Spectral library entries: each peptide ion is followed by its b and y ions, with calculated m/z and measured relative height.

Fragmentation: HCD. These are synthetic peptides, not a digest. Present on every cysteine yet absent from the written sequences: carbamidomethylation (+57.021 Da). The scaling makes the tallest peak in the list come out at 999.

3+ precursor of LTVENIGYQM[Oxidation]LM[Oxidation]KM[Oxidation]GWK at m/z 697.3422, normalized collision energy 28
[1072.499,62] "y8"
[988.968,406] "y16 2+"
[938.444,999] "y15 2+"
[925.463,80] "y7"
[888.910,866] "y14 2+"
[824.388,531] "y13 2+"
[767.367,320] "y12 2+"
[710.825,731] "y11 2+"
[682.314,110] "y10 2+"
[600.782,29] "y9 2+"
[557.293,79] "b5"
[537.249,24] "y4"
[443.250,53] "b4"
[390.214,32] "y3"
[333.192,22] "y2"
[314.207,17] "b3"
[215.139,604] "b2"
[147.113,125] "y1"

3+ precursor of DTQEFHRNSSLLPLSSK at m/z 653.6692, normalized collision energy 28
[1428.687,143] "b12"
[1315.603,35] "b11"
[1045.589,74] "y10"
[914.411,27] "b7"
[906.947,45] "b16 2+"
[871.963,561] "y15 2+"
[863.431,435] "b15 2+"
[844.514,135] "y8"
[819.915,149] "b14 2+"
[807.934,999] "y14 2+"
[763.373,112] "b13 2+"
[758.310,91] "b6"
[757.482,128] "y7"
[743.412,876] "y13 2+"
[714.847,720] "b12 2+"
[669.878,704] "y12 2+"
[658.305,510] "b11 2+"
[644.398,149] "y6"
[601.763,252] "b10 2+"
[601.349,581] "y11 2+"
[558.247,211] "b9 2+"
[531.314,976] "y5"
[514.731,114] "b8 2+"
[474.183,200] "b4"
[457.709,117] "b7 2+"
[434.261,32] "y4"
[345.140,90] "b3"
[321.177,318] "y3"
[266.160,58] "y5 2+"
[234.145,306] "y2"
[217.082,199] "b2"
[147.113,283] "y1"

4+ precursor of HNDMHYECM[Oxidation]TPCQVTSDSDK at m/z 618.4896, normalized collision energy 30
[1136.489,80] "y10"
[1039.436,44] "y9"
[927.341,35] "b7"
[879.405,196] "y8"
[860.802,129] "b13 2+"
[796.773,88] "b12 2+"
[751.347,335] "y7"
[668.231,461] "b10 2+"
[652.278,899] "y6"
[635.235,96] "b5"
[619.272,999] "y11 2+"
[617.707,205] "b9 2+"
[568.748,116] "y10 2+"
[551.231,259] "y5"
[544.190,235] "b8 2+"
[498.177,45] "b4"
[478.174,45] "b11 3+"
[445.823,112] "b10 3+"
[367.136,41] "b3"
[349.172,144] "y3"
[262.140,99] "y2"
[147.113,54] "y1"

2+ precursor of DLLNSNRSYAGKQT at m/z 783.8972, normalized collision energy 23
[1319.670,78] "b12"
[1225.592,31] "y11"
[1191.575,66] "b11"
[1134.554,135] "b10"
[1111.549,29] "y10"
[1063.517,92] "b9"
[1024.517,14] "y9"
[910.474,11] "y8"
[900.453,23] "b8"
[813.421,33] "b7"
[754.373,27] "y7"
[726.384,233] "y13 2+"
[724.368,999] "b13 2+"
[669.842,135] "y12 2+"
[667.341,28] "y6"
[660.339,168] "b12 2+"
[657.320,5] "b6"
[613.300,78] "y11 2+"
[596.291,9] "b11 2+"
[567.781,6] "b10 2+"
[556.278,9] "y10 2+"
[543.277,13] "b5"
[504.278,73] "y5"
[456.245,24] "b4"
[433.241,138] "y4"
[376.219,56] "y3"
[342.202,55] "b3"
[248.124,203] "y2"
[229.118,97] "b2"
[120.066,4] "y1"